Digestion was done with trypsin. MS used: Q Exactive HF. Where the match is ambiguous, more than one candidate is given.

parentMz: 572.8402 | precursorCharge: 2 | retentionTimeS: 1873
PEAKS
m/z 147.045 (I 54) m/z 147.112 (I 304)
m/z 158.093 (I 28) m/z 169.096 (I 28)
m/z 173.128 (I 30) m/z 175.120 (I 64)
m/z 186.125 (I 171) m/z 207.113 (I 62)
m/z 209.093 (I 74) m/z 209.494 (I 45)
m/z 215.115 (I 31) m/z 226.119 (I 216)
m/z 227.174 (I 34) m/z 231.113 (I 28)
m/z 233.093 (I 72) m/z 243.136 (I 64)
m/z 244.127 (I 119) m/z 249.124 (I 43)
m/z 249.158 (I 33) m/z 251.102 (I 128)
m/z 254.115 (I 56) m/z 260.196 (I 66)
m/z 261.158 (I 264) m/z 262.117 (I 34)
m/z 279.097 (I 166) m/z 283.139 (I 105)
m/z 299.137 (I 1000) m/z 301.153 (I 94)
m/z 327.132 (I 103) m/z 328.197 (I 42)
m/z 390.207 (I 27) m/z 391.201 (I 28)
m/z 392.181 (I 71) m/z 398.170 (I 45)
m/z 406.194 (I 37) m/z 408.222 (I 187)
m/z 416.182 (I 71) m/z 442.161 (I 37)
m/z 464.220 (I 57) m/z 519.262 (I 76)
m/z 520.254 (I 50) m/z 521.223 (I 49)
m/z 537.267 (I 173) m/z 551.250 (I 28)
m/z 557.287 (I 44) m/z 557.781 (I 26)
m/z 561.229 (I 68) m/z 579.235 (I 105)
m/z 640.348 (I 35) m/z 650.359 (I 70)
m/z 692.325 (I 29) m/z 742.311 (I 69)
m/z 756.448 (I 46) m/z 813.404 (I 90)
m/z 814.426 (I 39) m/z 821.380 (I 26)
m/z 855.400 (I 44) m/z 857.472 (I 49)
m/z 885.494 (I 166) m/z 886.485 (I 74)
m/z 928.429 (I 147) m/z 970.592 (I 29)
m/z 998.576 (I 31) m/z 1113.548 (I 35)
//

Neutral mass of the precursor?
Subtract 1.00728 from the m/z and multiply the result by 2: 1143.666 Da.

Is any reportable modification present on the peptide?
Negative.

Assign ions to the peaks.
147.11 = y1, 260.20 = y2, 261.16 = b2, 756.45 = b6, 885.49 = b7, 998.58 = b8

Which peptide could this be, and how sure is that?
LFRPIEELK
How sure: fairly confident

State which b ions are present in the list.
b2, b6, b7 and b8.